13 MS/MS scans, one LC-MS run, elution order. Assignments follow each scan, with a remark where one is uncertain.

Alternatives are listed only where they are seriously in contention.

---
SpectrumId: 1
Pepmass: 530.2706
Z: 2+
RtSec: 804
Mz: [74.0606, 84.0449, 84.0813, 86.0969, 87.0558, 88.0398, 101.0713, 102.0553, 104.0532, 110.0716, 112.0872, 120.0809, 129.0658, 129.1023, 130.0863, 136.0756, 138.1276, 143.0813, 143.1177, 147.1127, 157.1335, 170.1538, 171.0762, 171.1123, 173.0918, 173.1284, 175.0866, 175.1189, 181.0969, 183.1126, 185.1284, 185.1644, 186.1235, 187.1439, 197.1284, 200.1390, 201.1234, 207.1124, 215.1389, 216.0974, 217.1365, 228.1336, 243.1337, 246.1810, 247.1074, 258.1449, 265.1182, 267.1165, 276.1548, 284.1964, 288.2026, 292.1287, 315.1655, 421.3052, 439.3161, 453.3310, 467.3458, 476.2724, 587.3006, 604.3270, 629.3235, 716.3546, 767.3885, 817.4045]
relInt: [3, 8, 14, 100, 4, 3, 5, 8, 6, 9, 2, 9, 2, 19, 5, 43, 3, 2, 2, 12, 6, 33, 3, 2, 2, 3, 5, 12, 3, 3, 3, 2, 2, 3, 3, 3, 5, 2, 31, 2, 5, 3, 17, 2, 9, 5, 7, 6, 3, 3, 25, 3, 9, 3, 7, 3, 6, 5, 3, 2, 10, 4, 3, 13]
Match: none found

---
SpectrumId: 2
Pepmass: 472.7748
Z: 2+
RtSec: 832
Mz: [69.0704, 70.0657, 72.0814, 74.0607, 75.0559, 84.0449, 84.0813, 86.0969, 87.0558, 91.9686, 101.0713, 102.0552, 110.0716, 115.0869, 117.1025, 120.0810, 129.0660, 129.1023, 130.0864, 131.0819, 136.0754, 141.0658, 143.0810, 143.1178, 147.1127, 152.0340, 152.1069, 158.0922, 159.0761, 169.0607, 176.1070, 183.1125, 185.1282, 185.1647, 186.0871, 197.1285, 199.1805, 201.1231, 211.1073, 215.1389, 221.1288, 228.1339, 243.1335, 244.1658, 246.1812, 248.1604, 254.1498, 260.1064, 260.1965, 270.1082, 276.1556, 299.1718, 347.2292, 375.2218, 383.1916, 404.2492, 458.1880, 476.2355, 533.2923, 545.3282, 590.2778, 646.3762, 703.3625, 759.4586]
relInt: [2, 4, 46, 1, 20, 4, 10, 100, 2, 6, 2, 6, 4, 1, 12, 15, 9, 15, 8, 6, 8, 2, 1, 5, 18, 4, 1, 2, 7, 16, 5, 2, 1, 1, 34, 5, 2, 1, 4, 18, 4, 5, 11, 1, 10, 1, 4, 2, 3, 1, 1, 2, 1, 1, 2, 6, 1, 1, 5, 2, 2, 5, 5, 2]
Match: GQILEGTVK
Probability: 95%
Could also be: none found
Peaks accounted for:
- imm L/I, 86.10
- imm V, 72.08
- b2, 186.09
- y1, 147.11
- LE-CO internal, 215.14
- b2-NH3, 169.06
- y1-H2O, 129.10
- LE internal, 243.13
- imm K-NH3, 84.08
- y2, 246.18
- y1-NH3, 130.09
- GT internal, 159.08
- GT-CO internal, 131.08
- y4, 404.25
- imm E, 102.06
- y5, 533.29
- y6, 646.38
- imm E-H2O, 84.04
- y7, 759.46
- TV-H2O internal, 183.11
- GT-H2O internal, 141.07
- b3, 299.17
- imm Q, 101.07
- a2, 158.09
- imm T, 74.06
- TV internal, 201.12
- y3, 347.23

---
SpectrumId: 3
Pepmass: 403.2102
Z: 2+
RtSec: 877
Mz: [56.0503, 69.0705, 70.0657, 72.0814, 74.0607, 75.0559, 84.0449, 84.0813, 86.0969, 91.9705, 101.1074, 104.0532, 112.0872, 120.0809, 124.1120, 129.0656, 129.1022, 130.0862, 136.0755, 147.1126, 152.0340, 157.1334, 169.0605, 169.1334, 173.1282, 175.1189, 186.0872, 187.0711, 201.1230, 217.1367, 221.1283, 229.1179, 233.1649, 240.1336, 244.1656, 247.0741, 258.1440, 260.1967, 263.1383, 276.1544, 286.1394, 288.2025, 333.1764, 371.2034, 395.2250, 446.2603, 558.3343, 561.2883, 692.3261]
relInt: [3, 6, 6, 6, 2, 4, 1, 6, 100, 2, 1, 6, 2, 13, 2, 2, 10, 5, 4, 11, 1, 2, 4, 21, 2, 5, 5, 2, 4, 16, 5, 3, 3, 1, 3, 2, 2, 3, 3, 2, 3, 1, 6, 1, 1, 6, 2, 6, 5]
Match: IMDLGEK
Probability: 98%
Could also be: none found
Peaks accounted for:
- imm L/I, 86.10
- a2, 217.14
- y1, 147.11
- y1-H2O, 129.10
- imm M, 104.05
- y3, 333.18
- y4, 446.26
- imm K-NH3, 84.08
- y5, 561.29
- y1-NH3, 130.09
- y6, 692.33
- DL-CO internal, 201.12
- GE-H2O internal, 169.06
- DLG internal, 286.14
- DL internal, 229.12
- y2-H2O, 258.14
- MD internal, 247.07
- y2, 276.15
- GE internal, 187.07
- imm E-H2O, 84.04
- imm K, 101.11

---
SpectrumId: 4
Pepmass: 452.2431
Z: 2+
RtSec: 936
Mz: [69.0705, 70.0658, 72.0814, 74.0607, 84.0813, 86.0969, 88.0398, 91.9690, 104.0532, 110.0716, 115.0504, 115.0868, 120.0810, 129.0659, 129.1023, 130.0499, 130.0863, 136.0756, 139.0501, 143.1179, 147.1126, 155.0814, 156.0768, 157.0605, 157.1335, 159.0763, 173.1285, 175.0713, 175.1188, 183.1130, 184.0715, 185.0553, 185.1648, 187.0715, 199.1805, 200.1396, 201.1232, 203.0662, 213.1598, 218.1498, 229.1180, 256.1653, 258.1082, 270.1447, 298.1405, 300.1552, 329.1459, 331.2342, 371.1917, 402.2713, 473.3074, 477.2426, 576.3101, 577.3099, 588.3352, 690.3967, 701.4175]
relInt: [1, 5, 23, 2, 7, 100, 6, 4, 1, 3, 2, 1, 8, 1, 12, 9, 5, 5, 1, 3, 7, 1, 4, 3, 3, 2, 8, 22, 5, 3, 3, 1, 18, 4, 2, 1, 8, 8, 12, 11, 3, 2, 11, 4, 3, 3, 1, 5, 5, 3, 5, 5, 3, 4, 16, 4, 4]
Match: DSIDAALAK
Probability: 99%
Could also be: none found
Peaks accounted for:
- imm L/I, 86.10
- a2, 175.07
- y6, 588.34
- y1-H2O, 129.10
- DAA internal, 258.11
- y2, 218.15
- b2, 203.07
- y2-NH3, 201.12
- imm K-NH3, 84.08
- y1, 147.11
- a1, 88.04
- IDAA internal, 371.19
- y3, 331.23
- y5, 473.31
- y1-NH3, 130.09
- DA internal, 187.07
- y7, 701.42
- y4, 402.27
- ID internal, 229.12
- b3-H2O, 298.14
- IDA internal, 300.16
- AAL internal, 256.17
- DA-CO internal, 159.08
- y2-H2O, 200.14
- b2-H2O, 185.06

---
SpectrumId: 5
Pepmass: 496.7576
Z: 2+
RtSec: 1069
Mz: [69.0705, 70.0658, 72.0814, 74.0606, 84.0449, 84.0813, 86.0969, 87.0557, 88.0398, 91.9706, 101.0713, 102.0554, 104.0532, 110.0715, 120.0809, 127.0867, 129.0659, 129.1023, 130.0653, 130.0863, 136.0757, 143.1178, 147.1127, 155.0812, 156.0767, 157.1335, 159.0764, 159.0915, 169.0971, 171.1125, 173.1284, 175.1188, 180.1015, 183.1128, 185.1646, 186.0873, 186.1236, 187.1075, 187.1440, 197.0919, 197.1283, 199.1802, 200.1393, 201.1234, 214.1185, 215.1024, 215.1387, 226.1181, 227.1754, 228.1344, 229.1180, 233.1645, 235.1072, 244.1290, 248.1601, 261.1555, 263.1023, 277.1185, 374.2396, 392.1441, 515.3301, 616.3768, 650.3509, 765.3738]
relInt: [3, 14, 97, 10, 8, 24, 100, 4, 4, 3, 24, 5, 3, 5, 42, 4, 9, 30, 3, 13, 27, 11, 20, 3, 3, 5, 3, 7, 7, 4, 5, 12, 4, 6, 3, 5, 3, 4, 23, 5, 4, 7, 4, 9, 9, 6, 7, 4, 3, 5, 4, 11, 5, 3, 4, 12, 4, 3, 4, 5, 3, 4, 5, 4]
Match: GAVDFEINK
Probability: 85%
Could also be: none found
Peaks accounted for:
- imm L/I, 86.10
- imm V, 72.08
- imm F, 120.08
- y1-H2O, 129.10
- imm K-NH3, 84.08
- a2, 101.07
- y1, 147.11
- y1-NH3, 130.09
- y2, 261.16
- AV-CO internal, 143.12
- b2, 129.07
- imm E-H2O, 84.04
- VD internal, 215.10
- imm E, 102.06
- DF-CO internal, 235.11
- DFE internal, 392.14
- b3, 228.13
- y5, 650.35
- y6, 765.37
- imm N, 87.06
- AV internal, 171.11
- y3, 374.24
- imm D, 88.04
- DF internal, 263.10
- a3, 200.14
- VD-CO internal, 187.11
- y2-NH3, 244.13
- FE internal, 277.12

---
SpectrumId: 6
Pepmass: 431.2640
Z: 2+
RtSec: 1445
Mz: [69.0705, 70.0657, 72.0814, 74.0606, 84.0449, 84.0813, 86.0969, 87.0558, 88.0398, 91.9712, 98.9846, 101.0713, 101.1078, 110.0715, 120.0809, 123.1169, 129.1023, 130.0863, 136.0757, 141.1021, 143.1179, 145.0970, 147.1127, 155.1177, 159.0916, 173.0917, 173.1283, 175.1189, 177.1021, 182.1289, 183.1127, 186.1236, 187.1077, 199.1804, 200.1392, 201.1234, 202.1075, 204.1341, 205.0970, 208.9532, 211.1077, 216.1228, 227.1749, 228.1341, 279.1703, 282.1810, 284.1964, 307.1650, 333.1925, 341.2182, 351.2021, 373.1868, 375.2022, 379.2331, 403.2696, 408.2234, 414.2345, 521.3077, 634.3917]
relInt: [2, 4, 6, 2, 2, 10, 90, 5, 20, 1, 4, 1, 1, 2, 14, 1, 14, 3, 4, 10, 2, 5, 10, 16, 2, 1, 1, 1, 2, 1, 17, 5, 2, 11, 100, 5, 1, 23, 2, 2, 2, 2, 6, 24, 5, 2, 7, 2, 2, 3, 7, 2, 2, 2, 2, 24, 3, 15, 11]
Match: NIIIGFGK
Probability: 90%
Could also be: none found
Peaks accounted for:
- a2, 200.14
- imm L/I, 86.10
- y4, 408.22
- b2, 228.13
- y2, 204.13
- y5, 521.31
- y1-H2O, 129.10
- imm F, 120.08
- II-CO internal, 199.18
- y6, 634.39
- y1, 147.11
- imm K-NH3, 84.08
- y3, 351.20
- IIG internal, 284.20
- II internal, 227.17
- y2-H2O, 186.12
- a1, 87.06
- y1-NH3, 130.09
- b3, 341.22
- GF-CO internal, 177.10
- GF internal, 205.10
- IGFG internal, 375.20
- y2-NH3, 187.11
- y3-H2O, 333.19
- b2-NH3, 211.11
- imm K, 101.11

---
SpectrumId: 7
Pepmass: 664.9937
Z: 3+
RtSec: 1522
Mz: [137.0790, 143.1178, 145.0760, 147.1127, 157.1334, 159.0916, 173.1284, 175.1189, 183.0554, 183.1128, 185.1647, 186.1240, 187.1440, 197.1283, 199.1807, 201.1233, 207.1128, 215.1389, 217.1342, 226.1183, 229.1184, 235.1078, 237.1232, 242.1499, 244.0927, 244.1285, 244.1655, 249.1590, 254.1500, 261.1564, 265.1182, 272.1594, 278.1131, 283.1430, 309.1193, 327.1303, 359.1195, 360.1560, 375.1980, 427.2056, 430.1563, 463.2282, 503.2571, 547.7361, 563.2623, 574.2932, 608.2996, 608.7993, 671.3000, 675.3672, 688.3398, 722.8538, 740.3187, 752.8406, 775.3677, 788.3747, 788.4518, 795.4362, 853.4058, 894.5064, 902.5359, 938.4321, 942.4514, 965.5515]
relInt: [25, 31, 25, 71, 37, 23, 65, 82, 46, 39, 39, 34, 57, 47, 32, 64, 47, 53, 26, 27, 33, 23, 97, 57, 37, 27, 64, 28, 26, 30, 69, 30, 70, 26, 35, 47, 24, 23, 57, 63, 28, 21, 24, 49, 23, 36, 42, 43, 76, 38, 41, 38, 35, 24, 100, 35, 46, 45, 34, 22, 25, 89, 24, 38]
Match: not identified

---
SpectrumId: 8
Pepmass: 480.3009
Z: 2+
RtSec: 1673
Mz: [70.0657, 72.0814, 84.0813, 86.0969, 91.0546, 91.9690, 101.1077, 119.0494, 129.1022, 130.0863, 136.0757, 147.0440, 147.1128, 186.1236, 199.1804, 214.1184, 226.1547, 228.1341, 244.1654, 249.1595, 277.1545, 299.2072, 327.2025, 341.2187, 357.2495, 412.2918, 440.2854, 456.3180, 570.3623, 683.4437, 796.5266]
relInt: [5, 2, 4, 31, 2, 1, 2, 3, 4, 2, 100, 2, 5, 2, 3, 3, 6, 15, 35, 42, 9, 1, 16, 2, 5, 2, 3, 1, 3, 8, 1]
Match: VQVLYIPK
Probability: 90%
Could also be: none found
Peaks accounted for:
- imm Y, 136.08
- LY-CO internal, 249.16
- y2, 244.17
- imm L/I, 86.10
- b3, 327.20
- b2, 228.13
- LY internal, 277.15
- y2-H2O, 226.15
- y3, 357.25
- y1, 147.11
- imm P, 70.07
- y1-H2O, 129.10
- imm K-NH3, 84.08
- b4, 440.29
- QVL internal, 341.22
- a4, 412.29
- imm K, 101.11
- y1-NH3, 130.09
- imm V, 72.08
- a3, 299.21

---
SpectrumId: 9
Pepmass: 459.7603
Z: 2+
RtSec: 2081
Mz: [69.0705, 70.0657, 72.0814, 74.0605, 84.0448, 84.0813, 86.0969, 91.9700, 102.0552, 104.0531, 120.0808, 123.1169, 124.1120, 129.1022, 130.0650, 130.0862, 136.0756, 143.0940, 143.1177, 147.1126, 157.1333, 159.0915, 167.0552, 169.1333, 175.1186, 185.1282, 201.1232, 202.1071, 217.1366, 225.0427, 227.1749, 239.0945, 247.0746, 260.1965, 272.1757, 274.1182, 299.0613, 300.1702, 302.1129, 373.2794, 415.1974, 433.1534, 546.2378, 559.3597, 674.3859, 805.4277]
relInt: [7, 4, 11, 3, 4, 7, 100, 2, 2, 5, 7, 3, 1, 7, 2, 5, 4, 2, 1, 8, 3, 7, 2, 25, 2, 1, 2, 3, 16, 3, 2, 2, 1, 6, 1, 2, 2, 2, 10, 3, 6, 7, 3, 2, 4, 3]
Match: IMDWLIK
Probability: 95%
Could also be: none found
Peaks accounted for:
- imm L/I, 86.10
- a2, 217.14
- DW internal, 302.11
- y1, 147.11
- y1-H2O, 129.10
- MDW internal, 433.15
- imm K-NH3, 84.08
- imm W, 159.09
- y2, 260.20
- DWL internal, 415.20
- y1-NH3, 130.09
- imm M, 104.05
- y5, 674.39
- y6, 805.43
- y3, 373.28
- b4, 546.24
- y4, 559.36
- WL internal, 300.17
- DW-CO internal, 274.12
- LI internal, 227.17
- WL-CO internal, 272.18
- MD internal, 247.07

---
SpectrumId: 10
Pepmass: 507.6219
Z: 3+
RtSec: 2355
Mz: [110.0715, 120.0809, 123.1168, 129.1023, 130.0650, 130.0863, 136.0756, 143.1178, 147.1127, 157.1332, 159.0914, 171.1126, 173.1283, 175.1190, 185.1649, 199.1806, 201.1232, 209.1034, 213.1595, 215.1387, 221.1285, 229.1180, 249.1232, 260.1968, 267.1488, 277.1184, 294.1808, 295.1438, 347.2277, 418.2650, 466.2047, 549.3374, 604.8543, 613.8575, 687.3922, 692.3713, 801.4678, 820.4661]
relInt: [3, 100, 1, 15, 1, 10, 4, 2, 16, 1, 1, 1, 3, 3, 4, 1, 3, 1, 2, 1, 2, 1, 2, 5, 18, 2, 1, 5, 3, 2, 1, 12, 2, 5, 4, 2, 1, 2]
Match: FFEPLRDVVASLK
Probability: 95%
Could also be: none found
Peaks accounted for:
- imm F, 120.08
- a2, 267.15
- y1, 147.11
- y1-H2O, 129.10
- y10++, 549.34
- y1-NH3, 130.09
- y11++, 613.86
- b2, 295.14
- y2, 260.20
- y12++, 687.39
- y4-NH3++, 201.12
- y3, 347.23
- VA-CO internal, 143.12
- y11-H2O++, 604.85
- y4, 418.27
- FE-CO internal, 249.12
- FE internal, 277.12
- VA internal, 171.11

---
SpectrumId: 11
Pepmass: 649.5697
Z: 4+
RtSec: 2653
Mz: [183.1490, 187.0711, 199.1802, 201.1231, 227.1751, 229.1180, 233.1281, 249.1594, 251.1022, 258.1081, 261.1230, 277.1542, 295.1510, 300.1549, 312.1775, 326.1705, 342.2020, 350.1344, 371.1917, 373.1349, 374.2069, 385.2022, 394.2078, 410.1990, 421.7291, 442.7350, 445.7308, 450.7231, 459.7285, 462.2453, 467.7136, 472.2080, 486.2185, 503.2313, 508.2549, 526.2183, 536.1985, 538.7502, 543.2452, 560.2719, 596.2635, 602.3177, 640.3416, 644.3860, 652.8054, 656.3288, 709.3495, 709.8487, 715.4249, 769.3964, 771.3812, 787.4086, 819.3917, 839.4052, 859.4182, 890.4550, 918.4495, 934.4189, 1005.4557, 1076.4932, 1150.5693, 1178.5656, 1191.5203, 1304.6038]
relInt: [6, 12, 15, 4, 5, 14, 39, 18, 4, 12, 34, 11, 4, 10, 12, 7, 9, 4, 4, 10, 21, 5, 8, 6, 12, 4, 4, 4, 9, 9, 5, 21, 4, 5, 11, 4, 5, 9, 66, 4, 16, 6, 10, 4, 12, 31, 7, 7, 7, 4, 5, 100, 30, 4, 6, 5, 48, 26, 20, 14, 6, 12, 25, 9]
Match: unidentified

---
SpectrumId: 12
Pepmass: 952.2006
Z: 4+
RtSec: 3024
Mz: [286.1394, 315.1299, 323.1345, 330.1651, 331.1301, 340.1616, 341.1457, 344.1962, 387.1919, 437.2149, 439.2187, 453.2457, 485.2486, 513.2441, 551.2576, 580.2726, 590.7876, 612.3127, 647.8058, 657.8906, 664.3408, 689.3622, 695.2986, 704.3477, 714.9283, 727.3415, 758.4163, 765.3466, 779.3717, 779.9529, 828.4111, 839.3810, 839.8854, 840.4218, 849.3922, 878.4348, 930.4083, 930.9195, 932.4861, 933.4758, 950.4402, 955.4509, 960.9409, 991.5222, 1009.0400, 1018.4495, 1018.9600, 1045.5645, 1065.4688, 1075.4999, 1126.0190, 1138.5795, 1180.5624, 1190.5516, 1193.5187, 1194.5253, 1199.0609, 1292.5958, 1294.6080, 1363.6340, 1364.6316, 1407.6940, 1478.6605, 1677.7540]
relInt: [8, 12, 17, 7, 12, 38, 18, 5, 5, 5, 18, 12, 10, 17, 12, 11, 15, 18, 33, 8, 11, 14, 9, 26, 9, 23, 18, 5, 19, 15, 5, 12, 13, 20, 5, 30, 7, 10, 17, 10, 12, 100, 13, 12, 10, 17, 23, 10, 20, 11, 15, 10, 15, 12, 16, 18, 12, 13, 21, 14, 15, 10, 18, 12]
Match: unidentified

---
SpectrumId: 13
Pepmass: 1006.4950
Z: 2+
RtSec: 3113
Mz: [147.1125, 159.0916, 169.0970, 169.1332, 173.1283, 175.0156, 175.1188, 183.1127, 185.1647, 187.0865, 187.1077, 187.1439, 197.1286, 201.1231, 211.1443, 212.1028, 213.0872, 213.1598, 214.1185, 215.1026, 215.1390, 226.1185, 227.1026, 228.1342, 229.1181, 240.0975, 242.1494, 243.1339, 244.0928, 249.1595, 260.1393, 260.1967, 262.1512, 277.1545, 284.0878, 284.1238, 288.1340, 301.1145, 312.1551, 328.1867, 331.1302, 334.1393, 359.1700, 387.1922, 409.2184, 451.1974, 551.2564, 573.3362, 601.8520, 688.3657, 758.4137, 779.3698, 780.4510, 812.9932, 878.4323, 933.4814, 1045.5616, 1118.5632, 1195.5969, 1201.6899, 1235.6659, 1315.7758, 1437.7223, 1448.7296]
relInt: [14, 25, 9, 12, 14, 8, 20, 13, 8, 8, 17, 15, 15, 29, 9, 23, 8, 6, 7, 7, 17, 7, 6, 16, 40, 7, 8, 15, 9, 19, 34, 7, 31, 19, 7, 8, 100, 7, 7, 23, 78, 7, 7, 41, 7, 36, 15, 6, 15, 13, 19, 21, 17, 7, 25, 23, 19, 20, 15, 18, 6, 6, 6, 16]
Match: unidentified

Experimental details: Cleavage enzyme: trypsin. The fragmentation method was HCD, and the measurements were made on Q Exactive.